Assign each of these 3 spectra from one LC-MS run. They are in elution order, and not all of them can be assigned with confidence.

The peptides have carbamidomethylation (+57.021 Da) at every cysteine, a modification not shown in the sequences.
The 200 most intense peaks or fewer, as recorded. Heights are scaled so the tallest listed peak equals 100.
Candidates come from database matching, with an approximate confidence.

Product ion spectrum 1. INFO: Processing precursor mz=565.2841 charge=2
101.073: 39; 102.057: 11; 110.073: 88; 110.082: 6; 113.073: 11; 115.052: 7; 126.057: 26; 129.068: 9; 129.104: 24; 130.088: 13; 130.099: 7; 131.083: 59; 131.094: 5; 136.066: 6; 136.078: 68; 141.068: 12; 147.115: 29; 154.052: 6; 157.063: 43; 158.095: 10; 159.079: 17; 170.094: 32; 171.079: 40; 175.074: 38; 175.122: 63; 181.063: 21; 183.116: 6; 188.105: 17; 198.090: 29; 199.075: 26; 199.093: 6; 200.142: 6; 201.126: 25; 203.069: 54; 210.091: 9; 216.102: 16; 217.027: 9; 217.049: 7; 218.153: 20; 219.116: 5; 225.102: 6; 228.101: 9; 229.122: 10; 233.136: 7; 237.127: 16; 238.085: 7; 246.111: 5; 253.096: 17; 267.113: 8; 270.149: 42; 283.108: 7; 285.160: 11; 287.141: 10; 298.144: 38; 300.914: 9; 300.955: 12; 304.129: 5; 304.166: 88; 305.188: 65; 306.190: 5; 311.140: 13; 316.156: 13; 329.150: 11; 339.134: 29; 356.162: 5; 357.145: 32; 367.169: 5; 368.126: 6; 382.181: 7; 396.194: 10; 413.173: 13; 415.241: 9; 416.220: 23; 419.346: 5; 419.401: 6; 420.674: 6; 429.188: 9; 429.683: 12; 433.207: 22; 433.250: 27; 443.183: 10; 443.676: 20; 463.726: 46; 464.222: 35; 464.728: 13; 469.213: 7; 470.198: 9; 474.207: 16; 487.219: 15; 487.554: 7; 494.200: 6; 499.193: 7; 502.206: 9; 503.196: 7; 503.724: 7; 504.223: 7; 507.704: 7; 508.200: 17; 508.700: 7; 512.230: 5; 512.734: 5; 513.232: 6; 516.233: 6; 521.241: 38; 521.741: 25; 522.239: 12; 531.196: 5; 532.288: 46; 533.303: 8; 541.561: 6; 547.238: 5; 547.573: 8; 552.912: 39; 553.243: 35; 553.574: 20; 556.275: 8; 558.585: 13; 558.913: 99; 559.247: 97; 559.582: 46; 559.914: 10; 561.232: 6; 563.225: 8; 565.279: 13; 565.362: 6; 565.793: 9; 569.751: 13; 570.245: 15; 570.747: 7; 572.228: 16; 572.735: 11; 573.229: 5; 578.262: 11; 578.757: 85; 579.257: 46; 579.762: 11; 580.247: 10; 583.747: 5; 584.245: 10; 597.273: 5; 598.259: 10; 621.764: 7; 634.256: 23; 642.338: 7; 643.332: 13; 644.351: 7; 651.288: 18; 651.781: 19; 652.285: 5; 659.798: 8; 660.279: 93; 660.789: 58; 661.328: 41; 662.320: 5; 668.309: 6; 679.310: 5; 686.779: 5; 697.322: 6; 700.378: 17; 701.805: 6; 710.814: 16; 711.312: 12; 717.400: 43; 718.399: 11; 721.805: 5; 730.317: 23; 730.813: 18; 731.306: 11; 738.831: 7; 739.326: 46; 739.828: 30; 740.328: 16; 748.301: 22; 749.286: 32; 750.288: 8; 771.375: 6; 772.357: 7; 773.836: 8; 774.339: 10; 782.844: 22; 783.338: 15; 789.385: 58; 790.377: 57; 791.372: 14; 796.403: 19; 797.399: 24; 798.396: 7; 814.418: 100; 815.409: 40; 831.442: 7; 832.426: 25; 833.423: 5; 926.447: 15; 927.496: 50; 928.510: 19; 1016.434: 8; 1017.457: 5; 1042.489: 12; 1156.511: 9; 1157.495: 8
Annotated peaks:
- y1, 147.115
- y2, 218.153
- y3, 305.188
- y4, 433.250
- y7, 717.400
- y8, 814.418
- y9, 927.496
- b2, 203.069
- b3, 316.156
- b4, 413.173
- b5, 470.198
- b6, 598.259
- b7, 697.322
- y1-H2O, 129.104
- y1-NH3, 130.088
- y2-H2O, 200.142
- y2-NH3, 201.126
- y4-H2O, 415.241
- y4-NH3, 416.220
- y7-NH3, 700.378
- y8-H2O, 796.403
- y8-NH3, 797.399
- b3-H2O, 298.144
- b6-H2O, 580.247
- b7-H2O, 679.310
- a2, 175.074
- p-H2O(2+), 556.275
- immonium Q, 101.073
- y3 13C, 306.190
- y7 13C, 718.399
- y8-NH3 13C, 798.396
Hits: {"SDIN[Ammonia-loss]GQVQSAK": 0.70}

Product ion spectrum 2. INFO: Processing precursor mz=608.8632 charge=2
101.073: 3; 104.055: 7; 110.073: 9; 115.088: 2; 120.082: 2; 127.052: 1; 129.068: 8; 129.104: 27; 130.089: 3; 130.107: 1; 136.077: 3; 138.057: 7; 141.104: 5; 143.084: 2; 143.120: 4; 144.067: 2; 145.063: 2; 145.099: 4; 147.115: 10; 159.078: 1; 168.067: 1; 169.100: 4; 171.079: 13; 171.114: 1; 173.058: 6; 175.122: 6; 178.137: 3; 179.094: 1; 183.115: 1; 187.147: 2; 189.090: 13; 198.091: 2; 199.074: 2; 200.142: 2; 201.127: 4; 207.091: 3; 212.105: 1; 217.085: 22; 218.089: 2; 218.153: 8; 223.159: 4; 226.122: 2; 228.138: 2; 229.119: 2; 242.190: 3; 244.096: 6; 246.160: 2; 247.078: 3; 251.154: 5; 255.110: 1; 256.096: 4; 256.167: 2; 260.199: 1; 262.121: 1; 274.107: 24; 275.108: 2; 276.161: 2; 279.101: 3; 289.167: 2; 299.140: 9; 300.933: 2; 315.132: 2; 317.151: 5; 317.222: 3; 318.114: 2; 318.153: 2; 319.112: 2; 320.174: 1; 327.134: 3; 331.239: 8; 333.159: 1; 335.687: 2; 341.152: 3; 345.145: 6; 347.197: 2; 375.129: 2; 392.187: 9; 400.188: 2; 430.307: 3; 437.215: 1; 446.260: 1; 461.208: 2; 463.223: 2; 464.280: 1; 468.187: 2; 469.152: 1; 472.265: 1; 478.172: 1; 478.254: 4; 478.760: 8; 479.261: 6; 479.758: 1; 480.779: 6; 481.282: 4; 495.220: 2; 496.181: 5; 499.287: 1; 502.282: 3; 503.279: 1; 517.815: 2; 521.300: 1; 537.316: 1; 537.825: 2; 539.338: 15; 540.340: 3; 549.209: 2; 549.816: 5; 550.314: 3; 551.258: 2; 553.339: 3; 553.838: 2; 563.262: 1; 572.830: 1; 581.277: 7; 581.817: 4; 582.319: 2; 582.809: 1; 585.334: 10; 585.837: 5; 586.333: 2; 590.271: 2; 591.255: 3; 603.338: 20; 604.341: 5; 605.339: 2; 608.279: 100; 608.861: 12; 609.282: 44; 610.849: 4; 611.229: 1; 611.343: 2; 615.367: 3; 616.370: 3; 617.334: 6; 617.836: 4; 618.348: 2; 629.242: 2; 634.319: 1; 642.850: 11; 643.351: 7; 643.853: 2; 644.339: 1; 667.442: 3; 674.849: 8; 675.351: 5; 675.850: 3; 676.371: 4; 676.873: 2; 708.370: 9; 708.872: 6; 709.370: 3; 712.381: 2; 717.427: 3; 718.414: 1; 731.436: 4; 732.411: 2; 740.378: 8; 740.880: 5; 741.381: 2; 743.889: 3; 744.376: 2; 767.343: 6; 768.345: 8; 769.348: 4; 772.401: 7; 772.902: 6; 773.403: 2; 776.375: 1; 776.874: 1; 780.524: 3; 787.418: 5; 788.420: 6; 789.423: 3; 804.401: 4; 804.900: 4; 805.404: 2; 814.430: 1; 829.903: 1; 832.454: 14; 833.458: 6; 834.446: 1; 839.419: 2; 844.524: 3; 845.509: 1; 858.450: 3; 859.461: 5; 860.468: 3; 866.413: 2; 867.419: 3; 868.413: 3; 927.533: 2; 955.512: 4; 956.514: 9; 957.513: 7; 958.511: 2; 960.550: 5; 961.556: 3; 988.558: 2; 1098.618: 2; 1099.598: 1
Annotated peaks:
- y1, 147.115
- y2, 260.199
- y5, 618.348
- y6, 731.436
- y7, 844.524
- y11(2+), 572.830
- b2, 129.068
- b3, 228.138
- b10, 956.514
- b10(2+), 478.760
- y1-H2O, 129.104
- y1-NH3, 130.089
- y2-H2O, 242.190
- a2, 101.073
- a3, 200.142
- y1-H2O 13C, 130.107
- b10(2+) 13C, 479.261
- b10(2+) 13C2, 479.758
- b10 13C, 957.513
- b10 13C2, 958.511
Hits: {"AGVGSLLDDKLK picked at isotope +1": 0.50}

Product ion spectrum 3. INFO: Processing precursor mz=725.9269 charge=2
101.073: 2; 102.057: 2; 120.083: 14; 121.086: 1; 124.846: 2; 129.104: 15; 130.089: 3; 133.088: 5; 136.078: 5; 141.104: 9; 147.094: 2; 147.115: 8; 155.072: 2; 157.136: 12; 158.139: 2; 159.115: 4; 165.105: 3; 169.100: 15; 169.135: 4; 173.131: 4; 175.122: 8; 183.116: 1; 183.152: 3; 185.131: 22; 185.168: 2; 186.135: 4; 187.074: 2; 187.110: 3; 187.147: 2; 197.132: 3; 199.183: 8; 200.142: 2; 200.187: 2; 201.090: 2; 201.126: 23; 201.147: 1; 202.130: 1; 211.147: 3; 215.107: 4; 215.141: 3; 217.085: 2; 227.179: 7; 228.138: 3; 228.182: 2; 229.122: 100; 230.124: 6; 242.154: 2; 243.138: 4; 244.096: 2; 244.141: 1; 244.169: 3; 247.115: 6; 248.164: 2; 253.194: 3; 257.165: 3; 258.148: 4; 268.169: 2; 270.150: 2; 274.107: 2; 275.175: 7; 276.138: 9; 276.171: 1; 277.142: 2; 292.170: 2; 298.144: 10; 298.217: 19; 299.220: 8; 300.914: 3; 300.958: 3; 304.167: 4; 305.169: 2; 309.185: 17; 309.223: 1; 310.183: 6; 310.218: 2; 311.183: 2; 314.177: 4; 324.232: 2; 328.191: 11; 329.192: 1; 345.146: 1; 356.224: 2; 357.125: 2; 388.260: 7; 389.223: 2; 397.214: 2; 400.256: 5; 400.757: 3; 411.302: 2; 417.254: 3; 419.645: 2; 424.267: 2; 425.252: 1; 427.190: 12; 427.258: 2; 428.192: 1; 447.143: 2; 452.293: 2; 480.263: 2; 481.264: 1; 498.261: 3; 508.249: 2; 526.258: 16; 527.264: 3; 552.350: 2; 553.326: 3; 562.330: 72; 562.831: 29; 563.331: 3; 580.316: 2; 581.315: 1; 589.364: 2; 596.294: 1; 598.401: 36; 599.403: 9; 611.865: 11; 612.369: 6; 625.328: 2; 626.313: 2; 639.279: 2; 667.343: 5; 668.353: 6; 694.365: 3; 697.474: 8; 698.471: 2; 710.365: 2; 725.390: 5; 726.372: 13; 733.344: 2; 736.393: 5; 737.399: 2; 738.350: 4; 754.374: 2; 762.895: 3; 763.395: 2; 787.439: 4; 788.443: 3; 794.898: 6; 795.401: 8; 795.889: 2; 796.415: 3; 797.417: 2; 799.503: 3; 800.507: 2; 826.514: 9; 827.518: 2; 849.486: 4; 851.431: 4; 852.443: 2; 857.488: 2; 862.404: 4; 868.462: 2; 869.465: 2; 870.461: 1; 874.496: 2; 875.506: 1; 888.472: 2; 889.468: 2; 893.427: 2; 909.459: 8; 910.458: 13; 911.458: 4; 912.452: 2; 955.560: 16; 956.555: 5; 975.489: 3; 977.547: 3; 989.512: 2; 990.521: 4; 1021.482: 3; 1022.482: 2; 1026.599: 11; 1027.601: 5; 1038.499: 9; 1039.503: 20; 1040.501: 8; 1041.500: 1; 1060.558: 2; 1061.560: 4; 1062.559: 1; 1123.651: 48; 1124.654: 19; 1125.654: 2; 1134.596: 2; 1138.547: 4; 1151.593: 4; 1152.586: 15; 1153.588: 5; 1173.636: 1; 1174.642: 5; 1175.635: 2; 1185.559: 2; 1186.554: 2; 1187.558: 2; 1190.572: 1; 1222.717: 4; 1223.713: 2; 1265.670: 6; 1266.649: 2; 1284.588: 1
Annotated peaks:
- y1, 147.115
- y2, 275.175
- y3, 388.260
- y5, 598.401
- y6, 697.474
- y7, 826.514
- y8, 955.560
- y9, 1026.599
- y10, 1123.651
- y10(2+), 562.330
- y11, 1222.717
- y11(2+), 611.865
- b2, 229.122
- b3, 328.191
- b6, 625.328
- b7, 754.374
- y1-H2O, 129.104
- y1-NH3, 130.089
- y2-H2O, 257.165
- y2-NH3, 258.148
- y10-H2O(2+), 553.326
- b3-H2O, 310.183
- a2, 201.126
- a7, 726.372
- PA-CO internal, 141.104
- PA internal, 169.100
- VP-CO internal, 169.135
- PI-CO internal, 183.152
- VP internal, 197.132
- II-CO internal, 199.183
- AE internal, 201.090
- PI internal, 211.147
- II internal, 227.179
- IQ internal, 242.154
- VPA internal, 268.169
- PAE internal, 298.144
- VPI internal, 310.218
- PII internal, 324.232
- EVPA internal, 397.214
- PAEE internal, 427.190
- PIIQ internal, 452.293
- PAEEV internal, 526.258
- immonium Q, 101.073
- immonium E, 102.057
- II-CO internal 13C, 200.187
- a2 13C, 202.130
- II internal 13C, 228.182
- b2 13C, 230.124
- b3 13C, 329.192
- PAEE internal 13C, 428.192
- PAEEV internal 13C, 527.264
- y10(2+) 13C, 562.831
- y10(2+) 13C2, 563.331
- y5 13C, 599.403
- y11(2+) 13C, 612.369
- y7 13C, 827.518
- y8 13C, 956.555
- y9 13C, 1027.601
- y10 13C, 1124.654
- y10 13C2, 1125.654
- y11 13C, 1223.713
Hits: {"VEVPAEEVPIIQK": 0.99}
Mods: none | Intensity explained: 55% | Protein match: Pyruvate kinase (pyk, A0A1D2LXA8)

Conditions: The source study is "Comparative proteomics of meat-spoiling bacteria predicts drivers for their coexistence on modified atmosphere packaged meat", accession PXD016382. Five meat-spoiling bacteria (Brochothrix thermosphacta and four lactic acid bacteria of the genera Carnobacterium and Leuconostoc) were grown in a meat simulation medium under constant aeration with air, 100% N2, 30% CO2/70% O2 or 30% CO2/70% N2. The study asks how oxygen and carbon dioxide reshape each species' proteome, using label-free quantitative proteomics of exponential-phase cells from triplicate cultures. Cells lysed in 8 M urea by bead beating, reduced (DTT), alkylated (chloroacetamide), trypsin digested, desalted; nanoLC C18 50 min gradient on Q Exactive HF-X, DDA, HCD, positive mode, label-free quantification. Protein digestion was performed with trypsin. The measurements used Q Exactive HF-X as the mass spectrometer and HCD for fragmentation.